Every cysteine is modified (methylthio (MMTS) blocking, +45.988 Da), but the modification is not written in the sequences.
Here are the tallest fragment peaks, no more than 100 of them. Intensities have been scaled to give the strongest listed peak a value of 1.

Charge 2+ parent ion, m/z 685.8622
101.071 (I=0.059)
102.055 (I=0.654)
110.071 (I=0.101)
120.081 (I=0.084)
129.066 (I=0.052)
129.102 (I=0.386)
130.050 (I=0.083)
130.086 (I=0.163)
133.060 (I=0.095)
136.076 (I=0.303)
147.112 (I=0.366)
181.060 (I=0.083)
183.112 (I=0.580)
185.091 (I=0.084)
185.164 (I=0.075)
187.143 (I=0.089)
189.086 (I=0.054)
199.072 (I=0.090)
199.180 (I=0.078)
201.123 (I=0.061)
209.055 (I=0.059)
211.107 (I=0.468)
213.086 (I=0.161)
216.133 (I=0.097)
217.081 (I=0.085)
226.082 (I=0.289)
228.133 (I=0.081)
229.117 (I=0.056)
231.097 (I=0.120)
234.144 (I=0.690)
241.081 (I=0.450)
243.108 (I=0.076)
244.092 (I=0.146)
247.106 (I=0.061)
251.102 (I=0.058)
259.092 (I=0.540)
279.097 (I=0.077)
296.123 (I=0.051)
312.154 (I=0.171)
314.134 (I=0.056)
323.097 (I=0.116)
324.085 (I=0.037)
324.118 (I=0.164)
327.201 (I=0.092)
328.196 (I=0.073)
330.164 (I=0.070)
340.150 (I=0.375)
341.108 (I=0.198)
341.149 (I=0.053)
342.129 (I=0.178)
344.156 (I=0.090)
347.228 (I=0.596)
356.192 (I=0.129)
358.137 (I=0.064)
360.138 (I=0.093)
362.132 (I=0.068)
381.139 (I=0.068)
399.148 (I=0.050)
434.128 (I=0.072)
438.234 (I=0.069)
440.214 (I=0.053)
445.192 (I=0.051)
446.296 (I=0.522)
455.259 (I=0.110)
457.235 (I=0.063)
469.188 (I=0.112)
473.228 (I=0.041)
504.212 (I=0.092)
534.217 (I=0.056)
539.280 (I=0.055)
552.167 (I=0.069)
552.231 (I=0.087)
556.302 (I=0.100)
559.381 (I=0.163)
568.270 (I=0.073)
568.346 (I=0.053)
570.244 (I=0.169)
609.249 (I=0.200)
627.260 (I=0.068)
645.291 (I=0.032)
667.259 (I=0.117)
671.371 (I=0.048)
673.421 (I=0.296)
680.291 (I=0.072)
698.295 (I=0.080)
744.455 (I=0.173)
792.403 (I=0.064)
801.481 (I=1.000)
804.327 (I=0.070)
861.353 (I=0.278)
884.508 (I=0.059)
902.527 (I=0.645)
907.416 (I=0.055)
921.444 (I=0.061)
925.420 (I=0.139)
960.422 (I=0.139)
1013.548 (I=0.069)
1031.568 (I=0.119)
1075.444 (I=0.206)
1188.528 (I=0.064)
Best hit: [Gln->pyro-Glu]-QVEETGANIVLSK, probability 99%
Calculated monoisotopic mass: 1369.7089 Da; Precursor mass error: +0.7 ppm; Share of listed intensity explained: 68%; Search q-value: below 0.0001; Organism: Saccharomyces cerevisiae
Ions assigned: imm(Q) 101.071 | imm(E) 102.055 | internal GA 129.066 | y1-18 129.102 | y1-17 130.086 | y1 147.112 | a2 183.112 | internal LS 201.123 | b2 211.107 | internal ET-18 213.086 | y2-18 216.133 | internal NI 228.133 | internal VE 229.117 | internal ET 231.097 | y2 234.144 | internal EE-18 241.081 | internal GAN 243.108 | internal EE 259.092 | a3 312.154 | internal NIV 327.201 | b3 340.150 | internal EET-18 342.129 | internal TGAN 344.156 | y3 347.228 | internal GANI 356.192 | internal EET 360.138 | y4 446.296 | b4 469.188 | b5-18 552.231 | y5 559.381 | b5 570.244 | b6-18 609.249 | b6 627.260 | y6 673.421 | b7-18 680.291 | b7 698.295 | y7 744.455 | y8 801.481 | y9-18 884.508 | y9 902.527 | b9-18 907.416 | b9 925.420 | y10-18 1013.548 | y10 1031.568

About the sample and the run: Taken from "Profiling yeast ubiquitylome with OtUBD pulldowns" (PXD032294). Species: Saccharomyces cerevisiae. Experimental condition: material: whole cell lysate, affinity pulldown eluate; medium: YPD; time: mid-exponential phase. Enzymatic digestion was performed using trypsin. The mass spectrometer used for acquisition was Q Exactive.